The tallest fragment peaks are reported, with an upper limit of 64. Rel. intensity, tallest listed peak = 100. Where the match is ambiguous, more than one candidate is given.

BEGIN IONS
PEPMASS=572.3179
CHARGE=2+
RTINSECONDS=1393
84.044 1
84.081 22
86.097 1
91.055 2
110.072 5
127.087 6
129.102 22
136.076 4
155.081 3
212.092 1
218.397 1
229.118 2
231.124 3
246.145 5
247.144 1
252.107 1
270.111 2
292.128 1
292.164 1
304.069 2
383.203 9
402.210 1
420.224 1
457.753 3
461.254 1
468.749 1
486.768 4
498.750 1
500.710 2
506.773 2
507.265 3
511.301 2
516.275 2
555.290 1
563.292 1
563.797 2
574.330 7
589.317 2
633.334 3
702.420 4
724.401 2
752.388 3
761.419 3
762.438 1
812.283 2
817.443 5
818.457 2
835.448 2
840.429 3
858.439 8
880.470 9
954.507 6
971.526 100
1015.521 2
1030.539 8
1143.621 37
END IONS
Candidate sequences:
  KYQNVKHNL [99%]
Modified residues: none
Precursor mass error: +1.4 ppm
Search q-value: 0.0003
Source protein: Zinc finger MYM-type protein 1 (ZMYM1, Q5SVZ6)
Protein positions: 204-212
Taxon: Homo sapiens
Neutral mass: 1142.621 Da
Residues the ladder does not order: N4-V5
Peaks accounted for: 246.145: y2, 383.203: y3, 511.301: y4, 724.401: y6, 1015.521: y8, 292.164: b2, 420.224: b3, 633.334: b5, 761.419: b6, 506.773: b8^2+, 229.118: y2-17, 835.448: y7-17, 402.210: b3-18, 880.470: b7-18, 563.797: precursor-17^2+, 1143.621: precursor, 84.044: imm Q-17, 84.081: imm K-17, 86.097: imm L/I, 110.072: imm H, 136.076: imm Y

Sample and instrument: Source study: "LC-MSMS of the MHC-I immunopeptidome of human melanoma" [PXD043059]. Source species: Homo sapiens. The study maps the MHC class I immunopeptidome of human melanoma to identify tumor antigens for immunotherapy. HLA class I-bound peptides were immunopurified and sequenced by LC-MS/MS, and the peptides were identified against sample-specific databases built from RNA-sequencing. The deposited runs come from several melanoma samples (cell lines or tumor tissues), each injected once or twice, with no treatment groups. Recorded for this sample: extract: MHC class I immunoprecipitated peptides. Protease digestion: not performed. Instrument = orbitrap.